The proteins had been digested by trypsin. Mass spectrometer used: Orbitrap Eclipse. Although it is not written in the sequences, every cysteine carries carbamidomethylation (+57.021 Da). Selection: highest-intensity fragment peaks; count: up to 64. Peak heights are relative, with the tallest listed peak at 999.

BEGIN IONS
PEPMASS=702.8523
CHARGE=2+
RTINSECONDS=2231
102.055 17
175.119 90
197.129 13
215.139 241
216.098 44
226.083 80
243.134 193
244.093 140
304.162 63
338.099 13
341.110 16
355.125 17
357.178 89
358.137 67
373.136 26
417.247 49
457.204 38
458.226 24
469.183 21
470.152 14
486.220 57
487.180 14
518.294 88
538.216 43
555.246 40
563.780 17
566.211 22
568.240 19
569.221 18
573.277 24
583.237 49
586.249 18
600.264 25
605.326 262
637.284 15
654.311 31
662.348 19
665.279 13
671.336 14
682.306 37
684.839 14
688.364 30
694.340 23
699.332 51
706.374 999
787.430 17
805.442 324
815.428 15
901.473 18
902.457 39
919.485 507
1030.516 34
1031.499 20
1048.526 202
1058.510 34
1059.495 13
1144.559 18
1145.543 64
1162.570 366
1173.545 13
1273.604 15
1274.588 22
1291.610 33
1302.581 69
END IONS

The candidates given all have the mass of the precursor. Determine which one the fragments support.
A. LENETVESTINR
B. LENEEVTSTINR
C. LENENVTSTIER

Which one? C, LENENVTSTIER.

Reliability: 99%
Marked peaks: 102.055: immonium E; 175.119: y1; 215.139: a2; 216.098: int EN-CO; 226.083: int EN-H2O; 243.134: b2; 244.093: int EN; 304.162: y2; 355.125: int ENE-H2O; 357.178: b3; 358.137: int NEN; 373.136: int ENE; 417.247: y3; 457.204: int NENV; 458.226: a4; 486.220: b4; 487.180: int ENEN; 518.294: y4; 573.277: y10-NH3^2; 583.237: b5-NH3; 600.264: b5; 605.326: y5; 671.336: a6; 682.306: b6-NH3; 688.364: y6-H2O; 694.340: precursor-NH3^2; 699.332: b6; 706.374: y6; 787.430: y7-H2O; 805.442: y7; 901.473: y8-H2O; 902.457: y8-NH3; 919.485: y8; 1030.516: y9-H2O; 1031.499: y9-NH3; 1048.526: y9; 1144.559: y10-H2O; 1145.543: y10-NH3; 1162.570: y10; 1273.604: y11-H2O; 1274.588: y11-NH3; 1291.610: y11